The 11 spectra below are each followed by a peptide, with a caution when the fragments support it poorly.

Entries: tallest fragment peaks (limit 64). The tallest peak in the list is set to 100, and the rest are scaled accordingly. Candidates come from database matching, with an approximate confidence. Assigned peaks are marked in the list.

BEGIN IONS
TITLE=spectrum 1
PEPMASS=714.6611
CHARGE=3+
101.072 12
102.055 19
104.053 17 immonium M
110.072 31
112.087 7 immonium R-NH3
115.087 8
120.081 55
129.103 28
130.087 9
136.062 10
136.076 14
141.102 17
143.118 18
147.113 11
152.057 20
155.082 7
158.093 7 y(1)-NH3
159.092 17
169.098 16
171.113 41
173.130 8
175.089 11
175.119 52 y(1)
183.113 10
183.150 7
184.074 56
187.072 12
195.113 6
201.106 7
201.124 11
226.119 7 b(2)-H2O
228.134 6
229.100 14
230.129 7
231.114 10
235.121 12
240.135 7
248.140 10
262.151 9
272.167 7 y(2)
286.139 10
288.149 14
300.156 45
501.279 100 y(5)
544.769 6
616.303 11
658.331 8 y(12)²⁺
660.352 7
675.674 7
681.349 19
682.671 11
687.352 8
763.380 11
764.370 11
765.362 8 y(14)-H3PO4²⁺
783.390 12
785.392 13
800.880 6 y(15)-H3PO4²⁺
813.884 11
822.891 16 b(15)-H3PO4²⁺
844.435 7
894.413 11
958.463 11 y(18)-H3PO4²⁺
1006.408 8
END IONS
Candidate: KDSIAMT(ph)VPPRPS(ph)TTAGPR (tentative) / KDSIAMT(ph)VPPRPST(ph)TAGPR (doubtful) / KDSIAMTVPPRPS(ph)T(ph)TAGPR (doubtful)
Same sequence; the site is what is uncertain.

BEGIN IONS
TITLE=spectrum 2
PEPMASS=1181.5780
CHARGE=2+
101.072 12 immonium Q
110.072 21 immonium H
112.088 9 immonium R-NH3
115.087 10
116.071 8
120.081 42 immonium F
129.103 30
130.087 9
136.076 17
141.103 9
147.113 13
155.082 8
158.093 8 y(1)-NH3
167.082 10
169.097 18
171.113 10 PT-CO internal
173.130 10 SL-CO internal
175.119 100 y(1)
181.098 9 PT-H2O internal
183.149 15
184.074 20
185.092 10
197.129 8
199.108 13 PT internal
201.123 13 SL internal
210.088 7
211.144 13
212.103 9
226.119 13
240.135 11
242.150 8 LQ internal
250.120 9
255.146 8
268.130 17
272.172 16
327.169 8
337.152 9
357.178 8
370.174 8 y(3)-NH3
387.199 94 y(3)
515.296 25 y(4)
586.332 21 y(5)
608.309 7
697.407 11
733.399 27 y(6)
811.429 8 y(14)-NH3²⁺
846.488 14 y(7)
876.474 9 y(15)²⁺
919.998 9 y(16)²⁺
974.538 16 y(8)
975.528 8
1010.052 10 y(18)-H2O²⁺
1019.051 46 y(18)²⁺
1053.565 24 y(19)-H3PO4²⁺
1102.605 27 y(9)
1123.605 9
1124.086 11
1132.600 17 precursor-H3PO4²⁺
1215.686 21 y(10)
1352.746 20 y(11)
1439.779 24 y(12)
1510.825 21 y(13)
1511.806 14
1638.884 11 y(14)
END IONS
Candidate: ASS(ph)PTSLQASHLQQLFAKPDR (fairly confident)

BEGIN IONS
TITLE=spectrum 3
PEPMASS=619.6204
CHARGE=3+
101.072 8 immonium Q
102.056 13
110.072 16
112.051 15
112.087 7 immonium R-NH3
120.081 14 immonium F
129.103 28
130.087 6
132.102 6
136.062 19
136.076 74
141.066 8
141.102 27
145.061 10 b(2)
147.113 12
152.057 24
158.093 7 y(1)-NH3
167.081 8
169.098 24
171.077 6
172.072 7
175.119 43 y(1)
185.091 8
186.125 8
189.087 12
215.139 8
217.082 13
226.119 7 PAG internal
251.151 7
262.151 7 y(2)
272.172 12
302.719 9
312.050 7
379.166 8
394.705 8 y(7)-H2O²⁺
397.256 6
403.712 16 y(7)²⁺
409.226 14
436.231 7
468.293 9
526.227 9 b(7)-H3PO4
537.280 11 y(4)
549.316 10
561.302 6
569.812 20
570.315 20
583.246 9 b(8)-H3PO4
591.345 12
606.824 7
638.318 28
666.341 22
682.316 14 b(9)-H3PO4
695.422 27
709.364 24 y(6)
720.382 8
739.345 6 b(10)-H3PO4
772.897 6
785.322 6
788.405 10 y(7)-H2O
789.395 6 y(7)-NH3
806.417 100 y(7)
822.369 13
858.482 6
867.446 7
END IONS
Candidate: SGSGS(ph)PAGVGTLPATQFSR (leaning) / SGS(ph)GSPAGVGTLPATQFSR (doubtful)
Same sequence; the site is what is uncertain.

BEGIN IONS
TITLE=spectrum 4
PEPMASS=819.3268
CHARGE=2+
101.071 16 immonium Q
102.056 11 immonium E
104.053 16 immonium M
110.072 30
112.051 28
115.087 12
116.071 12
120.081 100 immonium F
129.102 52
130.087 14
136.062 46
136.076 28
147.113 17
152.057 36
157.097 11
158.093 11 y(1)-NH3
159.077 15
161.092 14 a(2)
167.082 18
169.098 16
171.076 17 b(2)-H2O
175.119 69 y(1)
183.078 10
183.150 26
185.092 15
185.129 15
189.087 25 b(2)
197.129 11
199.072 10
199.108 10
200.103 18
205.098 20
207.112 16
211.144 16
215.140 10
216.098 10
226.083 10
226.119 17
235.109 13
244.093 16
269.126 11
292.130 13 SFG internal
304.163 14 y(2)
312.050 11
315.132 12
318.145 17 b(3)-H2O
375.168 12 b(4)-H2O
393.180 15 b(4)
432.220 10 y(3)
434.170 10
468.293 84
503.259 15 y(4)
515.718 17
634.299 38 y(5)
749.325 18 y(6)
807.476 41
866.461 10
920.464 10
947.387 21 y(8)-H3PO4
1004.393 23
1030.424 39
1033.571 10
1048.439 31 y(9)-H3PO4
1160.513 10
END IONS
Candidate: TSFGVTS(ph)EDMAQER (fairly confident) / TSFGVT(ph)SEDMAQER (doubtful)
Same sequence; the site is what is uncertain.

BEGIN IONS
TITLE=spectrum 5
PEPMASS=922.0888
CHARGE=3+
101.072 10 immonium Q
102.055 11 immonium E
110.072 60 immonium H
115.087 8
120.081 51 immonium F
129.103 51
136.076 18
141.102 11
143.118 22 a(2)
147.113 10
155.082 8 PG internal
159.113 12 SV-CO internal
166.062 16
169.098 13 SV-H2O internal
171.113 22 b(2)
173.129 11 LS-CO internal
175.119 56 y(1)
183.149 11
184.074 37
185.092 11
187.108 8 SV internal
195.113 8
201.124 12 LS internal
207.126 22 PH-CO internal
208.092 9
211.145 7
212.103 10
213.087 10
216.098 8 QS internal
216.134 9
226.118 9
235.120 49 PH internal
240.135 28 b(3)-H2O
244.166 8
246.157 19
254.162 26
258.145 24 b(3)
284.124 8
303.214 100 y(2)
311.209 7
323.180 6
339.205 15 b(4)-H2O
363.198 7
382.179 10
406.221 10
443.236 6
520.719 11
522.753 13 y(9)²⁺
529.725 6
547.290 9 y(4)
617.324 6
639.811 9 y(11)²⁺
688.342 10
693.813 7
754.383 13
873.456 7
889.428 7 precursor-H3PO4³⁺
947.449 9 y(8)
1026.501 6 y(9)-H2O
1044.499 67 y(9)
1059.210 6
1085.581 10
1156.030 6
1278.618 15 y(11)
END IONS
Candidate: GLSVFS(ph)KQSEDEVPHPGVEDEDKR (tentative) / GLSVFSKQS(ph)EDEVPHPGVEDEDKR (doubtful)
Same sequence; the site is what is uncertain.

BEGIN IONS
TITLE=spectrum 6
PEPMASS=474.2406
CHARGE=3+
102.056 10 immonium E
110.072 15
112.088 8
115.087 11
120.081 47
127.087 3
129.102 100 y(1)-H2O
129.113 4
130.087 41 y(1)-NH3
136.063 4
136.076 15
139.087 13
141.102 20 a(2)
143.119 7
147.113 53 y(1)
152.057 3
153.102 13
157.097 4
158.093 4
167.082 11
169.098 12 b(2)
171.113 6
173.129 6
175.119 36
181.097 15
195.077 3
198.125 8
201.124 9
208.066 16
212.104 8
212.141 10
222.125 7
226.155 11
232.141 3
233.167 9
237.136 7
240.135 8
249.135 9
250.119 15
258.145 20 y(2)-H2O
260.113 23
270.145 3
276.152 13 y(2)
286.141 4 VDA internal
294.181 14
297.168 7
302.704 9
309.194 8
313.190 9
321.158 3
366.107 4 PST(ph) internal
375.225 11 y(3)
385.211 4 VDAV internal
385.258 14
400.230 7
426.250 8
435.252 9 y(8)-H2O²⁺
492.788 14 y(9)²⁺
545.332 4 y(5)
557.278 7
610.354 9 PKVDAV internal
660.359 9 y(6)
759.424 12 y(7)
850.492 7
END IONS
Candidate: APST(ph)PKVDAVVEK (tentative) / APS(ph)TPKVDAVVEK (tentative)
Same sequence; the site is what is uncertain.

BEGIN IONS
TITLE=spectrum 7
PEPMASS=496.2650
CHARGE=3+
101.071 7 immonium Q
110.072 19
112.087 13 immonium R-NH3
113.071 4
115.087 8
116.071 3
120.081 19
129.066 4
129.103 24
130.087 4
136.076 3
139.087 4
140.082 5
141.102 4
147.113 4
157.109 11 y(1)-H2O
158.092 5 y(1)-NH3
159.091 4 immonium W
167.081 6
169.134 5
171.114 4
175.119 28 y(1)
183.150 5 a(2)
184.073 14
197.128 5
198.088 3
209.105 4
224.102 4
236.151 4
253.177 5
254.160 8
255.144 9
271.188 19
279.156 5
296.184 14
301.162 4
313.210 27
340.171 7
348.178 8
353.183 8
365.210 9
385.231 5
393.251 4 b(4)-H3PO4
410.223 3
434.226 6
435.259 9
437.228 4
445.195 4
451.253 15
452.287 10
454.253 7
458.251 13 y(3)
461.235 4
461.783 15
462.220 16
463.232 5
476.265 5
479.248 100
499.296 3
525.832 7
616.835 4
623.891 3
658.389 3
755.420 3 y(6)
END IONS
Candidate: IPT(ph)VLQPSIPWR (leaning) / IPTVLQPS(ph)IPWR (doubtful)
Same sequence; the site is what is uncertain.

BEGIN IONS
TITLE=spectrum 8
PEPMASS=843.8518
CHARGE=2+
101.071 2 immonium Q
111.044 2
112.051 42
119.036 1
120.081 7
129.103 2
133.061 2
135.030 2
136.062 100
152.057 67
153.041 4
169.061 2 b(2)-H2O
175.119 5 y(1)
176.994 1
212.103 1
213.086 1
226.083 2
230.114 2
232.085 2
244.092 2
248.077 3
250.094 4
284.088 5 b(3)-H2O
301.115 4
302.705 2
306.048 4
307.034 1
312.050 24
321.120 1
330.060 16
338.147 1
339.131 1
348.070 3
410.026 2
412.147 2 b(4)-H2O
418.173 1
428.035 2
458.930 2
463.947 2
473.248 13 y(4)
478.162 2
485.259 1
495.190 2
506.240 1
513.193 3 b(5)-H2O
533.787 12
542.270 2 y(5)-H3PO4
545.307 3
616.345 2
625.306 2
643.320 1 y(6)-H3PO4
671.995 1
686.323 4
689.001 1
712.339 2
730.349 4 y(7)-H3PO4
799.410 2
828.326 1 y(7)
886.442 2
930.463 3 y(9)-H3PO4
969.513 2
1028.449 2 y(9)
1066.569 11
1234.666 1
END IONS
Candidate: EGDQTQSLSTS(ph)PSNR (fairly confident)

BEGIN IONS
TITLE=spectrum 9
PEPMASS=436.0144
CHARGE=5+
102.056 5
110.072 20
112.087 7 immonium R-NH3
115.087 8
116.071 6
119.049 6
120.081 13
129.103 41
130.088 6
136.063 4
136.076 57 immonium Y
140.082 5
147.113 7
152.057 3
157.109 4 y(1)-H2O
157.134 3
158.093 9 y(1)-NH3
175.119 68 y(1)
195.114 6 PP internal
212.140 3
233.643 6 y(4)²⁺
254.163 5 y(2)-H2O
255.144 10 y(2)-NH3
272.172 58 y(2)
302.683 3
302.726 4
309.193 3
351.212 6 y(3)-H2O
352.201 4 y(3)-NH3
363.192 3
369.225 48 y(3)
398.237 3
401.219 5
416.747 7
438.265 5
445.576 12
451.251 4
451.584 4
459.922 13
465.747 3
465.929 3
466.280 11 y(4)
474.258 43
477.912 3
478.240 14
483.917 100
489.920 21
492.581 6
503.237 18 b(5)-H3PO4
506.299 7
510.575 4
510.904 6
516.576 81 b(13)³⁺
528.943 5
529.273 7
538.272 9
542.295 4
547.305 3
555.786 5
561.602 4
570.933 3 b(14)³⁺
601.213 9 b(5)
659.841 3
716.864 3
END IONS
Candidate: GGYRS(ph)PPRRPIDDYPPPR (fairly confident)

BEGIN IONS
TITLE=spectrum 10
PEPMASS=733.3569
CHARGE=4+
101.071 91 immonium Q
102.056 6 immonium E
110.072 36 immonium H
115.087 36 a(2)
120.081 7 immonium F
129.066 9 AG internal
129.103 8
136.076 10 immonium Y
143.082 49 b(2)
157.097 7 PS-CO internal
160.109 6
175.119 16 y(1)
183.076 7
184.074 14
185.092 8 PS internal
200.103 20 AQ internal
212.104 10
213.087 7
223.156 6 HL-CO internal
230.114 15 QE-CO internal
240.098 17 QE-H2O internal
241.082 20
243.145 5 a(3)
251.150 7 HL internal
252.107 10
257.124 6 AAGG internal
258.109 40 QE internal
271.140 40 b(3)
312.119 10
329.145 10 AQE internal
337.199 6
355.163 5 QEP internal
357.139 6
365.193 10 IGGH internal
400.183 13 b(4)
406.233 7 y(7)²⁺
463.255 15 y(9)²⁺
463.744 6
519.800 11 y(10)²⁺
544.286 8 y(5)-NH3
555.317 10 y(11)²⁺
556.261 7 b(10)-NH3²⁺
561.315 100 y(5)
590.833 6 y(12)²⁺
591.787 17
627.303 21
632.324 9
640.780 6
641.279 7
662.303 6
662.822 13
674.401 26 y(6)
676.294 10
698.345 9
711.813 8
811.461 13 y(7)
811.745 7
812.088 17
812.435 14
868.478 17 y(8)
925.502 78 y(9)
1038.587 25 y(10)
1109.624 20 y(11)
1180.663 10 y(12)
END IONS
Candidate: AAQEPSYQRPGS(ph)AAGGAAAAIGGHLPAFAR (tentative) / AAQEPS(ph)YQRPGSAAGGAAAAIGGHLPAFAR (doubtful) / AAQEPSY(ph)QRPGSAAGGAAAAIGGHLPAFAR (doubtful)
Same sequence; the site is what is uncertain.

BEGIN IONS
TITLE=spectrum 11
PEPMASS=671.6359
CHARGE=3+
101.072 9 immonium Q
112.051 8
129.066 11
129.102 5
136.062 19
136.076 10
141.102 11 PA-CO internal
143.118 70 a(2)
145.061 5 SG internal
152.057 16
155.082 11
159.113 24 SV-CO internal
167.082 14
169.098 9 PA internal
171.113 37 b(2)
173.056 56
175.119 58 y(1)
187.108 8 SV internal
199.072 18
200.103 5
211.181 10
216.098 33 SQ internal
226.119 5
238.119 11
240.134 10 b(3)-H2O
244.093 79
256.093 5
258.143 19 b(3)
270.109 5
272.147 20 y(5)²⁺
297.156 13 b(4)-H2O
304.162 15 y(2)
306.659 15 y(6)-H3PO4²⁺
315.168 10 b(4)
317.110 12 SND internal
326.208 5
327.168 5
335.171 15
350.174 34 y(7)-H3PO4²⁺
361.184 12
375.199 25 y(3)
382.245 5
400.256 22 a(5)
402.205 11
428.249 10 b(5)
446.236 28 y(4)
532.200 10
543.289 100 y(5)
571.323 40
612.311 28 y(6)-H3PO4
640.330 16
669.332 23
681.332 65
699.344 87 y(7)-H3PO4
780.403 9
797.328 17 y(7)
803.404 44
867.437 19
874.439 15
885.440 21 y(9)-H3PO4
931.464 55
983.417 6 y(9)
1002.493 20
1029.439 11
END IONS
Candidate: GLSGLSQSNDASVSS(ph)PAAER (confident)

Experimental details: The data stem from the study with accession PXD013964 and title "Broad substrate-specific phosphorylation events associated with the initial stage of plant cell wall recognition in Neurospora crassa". In terms of species, the sample is from Neurospora crassa. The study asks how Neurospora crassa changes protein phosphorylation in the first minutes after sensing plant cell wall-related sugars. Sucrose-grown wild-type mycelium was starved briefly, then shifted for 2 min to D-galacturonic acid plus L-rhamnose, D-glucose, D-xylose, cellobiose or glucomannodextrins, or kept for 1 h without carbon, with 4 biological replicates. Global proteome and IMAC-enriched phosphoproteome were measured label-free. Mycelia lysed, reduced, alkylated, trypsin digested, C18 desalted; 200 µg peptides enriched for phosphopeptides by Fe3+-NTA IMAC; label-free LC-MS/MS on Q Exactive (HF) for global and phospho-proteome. Protein digestion was performed with trypsin.